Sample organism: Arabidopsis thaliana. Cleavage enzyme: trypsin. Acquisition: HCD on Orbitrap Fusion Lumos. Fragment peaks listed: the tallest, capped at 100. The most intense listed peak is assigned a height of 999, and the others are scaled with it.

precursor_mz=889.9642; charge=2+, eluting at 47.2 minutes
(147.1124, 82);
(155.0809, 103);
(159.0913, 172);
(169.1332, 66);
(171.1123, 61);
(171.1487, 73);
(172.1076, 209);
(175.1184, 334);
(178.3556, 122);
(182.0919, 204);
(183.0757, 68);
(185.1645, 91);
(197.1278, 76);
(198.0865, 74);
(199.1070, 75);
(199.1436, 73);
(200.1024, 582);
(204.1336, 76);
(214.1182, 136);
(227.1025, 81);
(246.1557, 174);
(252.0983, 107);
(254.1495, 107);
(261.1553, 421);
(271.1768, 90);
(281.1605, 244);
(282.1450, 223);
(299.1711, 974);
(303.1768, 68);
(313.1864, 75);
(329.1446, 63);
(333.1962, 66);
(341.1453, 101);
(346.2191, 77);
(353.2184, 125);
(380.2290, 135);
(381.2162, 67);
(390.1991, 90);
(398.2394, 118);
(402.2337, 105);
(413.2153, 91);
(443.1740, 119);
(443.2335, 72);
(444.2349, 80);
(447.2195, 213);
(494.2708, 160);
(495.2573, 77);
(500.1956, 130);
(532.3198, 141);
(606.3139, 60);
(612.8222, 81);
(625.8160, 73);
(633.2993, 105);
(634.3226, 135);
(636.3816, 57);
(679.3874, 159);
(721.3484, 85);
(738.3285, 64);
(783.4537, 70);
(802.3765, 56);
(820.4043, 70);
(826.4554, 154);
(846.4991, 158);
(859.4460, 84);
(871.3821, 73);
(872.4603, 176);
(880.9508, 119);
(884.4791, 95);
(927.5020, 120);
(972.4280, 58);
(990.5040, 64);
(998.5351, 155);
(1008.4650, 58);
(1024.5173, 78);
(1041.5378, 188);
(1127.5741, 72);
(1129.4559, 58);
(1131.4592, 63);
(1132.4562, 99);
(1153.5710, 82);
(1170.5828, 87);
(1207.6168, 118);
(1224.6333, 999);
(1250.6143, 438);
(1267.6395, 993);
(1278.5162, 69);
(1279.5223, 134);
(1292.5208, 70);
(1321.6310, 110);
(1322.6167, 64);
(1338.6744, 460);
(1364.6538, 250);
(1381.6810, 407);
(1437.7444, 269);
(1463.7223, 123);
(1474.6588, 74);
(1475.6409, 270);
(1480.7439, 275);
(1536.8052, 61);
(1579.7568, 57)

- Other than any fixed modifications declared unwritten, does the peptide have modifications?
  Yes, the peptide has carbamylation on K14.

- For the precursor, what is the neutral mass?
  Computed: 1777.914 Da. Method: (m/z − 1.00728) × 2.

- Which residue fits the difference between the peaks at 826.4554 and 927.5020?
  Between the peaks lies a gap of 101.0466, matching threonine (T), for which the residue mass is 101.0477.

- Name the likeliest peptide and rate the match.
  {"QAVVNPENTFFSVK[Carbamyl]R": "90%"}

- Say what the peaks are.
  171.1123	internal AV
171.1487	internal VV-28
172.1076	a2
175.1184	y1
182.0919	b2-18
183.0757	b2-17
199.1070	internal PE-28
199.1436	internal VV
200.1024	b2
214.1182	internal VN
227.1025	internal PE
271.1768	a3
281.1605	b3-18
282.1450	b3-17
299.1711	b3
313.1864	internal VVN
341.1453	internal NPE
346.2191	y2
380.2290	b4-18
381.2162	b4-17
398.2394	b4
494.2708	b5-18
495.2573	b5-17
532.3198	y4
625.8160	y10-17^2
634.3226	y10^2
679.3874	y5
721.3484	b7-17
826.4554	y6
880.9508	prec-18^2
927.5020	y7
1024.5173	y8-17
1041.5378	y8
1153.5710	y9-17
1170.5828	y9
1250.6143	y10-17
1267.6395	y10
1364.6538	y11-17
1381.6810	y11
1463.7223	y12-17
1480.7439	y12

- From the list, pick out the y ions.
  y1, y2, y4, y5, y6, y7, y8, y9, y10, y11 and y12.

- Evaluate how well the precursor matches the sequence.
  Compared with the calculated m/z (889.9628), the error amounts to +1.5 ppm.

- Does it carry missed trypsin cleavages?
  None were missed.